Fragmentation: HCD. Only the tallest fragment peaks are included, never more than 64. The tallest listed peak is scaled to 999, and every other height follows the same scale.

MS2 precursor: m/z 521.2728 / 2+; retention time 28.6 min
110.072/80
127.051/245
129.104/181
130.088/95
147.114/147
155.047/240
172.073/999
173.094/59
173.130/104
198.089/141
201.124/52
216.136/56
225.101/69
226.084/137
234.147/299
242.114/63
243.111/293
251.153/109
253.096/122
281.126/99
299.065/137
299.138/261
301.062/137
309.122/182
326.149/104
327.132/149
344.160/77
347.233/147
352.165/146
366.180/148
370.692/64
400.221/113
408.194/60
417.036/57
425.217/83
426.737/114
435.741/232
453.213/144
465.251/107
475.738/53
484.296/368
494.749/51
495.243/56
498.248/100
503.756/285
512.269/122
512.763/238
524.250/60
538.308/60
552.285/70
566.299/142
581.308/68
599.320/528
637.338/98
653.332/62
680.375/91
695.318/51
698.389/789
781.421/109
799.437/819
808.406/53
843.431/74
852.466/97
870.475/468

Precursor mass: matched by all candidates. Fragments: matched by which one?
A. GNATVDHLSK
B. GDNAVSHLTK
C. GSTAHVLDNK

Choose A, GNATVDHLSK. The counts of b and y ions that match are 15 for A, 1 for B and 1 for C.

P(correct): 99%
Fragment annotation:
- 147.11: y1
- 234.15: y2
- 347.23: y3
- 484.30: y4
- 599.32: y5
- 698.39: y6
- 799.44: y7
- 400.22: y7++
- 870.48: y8
- 435.74: y8++
- 172.07: b2
- 243.11: b3
- 344.16: b4
- 695.32: b7
- 808.41: b8
- 129.10: y1-H2O
- 130.09: y1-NH3
- 216.14: y2-H2O
- 581.31: y5-H2O
- 680.38: y6-H2O
- 781.42: y7-H2O
- 852.47: y8-H2O
- 426.74: y8-H2O++
- 155.05: b2-NH3
- 225.10: b3-H2O
- 226.08: b3-NH3
- 326.15: b4-H2O
- 327.13: b4-NH3
- 425.22: b5-H2O
- 512.27: p-H2O++
- 512.76: p-NH3++
- 173.09: int. AT
- 173.13: int. TV-CO
- 201.12: int. TV
- 251.15: int. HL
- 253.10: int. DH
- 352.17: int. VDH
- 366.18: int. DHL
- 453.21: int. TVDH
- 465.25: int. VDHL
- 110.07: imm(H)